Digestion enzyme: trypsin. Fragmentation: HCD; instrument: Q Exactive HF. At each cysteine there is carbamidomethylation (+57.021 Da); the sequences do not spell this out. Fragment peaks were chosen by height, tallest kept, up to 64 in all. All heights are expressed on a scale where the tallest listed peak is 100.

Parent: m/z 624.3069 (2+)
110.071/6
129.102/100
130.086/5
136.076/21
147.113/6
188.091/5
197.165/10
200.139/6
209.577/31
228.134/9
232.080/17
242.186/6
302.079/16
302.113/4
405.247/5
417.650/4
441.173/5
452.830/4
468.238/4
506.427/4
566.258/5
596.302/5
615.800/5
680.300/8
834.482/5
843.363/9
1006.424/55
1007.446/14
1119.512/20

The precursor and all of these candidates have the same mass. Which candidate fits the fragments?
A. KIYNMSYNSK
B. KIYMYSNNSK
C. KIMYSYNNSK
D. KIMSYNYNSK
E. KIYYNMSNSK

E
Match counts for b and y ions: 6 for A, 6 for B, 4 for C, 4 for D and 8 for E.

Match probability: 0.99
Fragment matches: 147.113: y1 +K | 566.258: y5 | 680.300: y6 +N | 843.363: y7 +Y | 1006.424: y8 +Y | 1119.512: y9 +I | 242.186: b2 +KI | 405.247: b3 +Y | 129.102: y1-H2O | 130.086: y1-NH3 | 615.800: precursor-NH3++ | 441.173: internal-YYN | 136.076: imm Y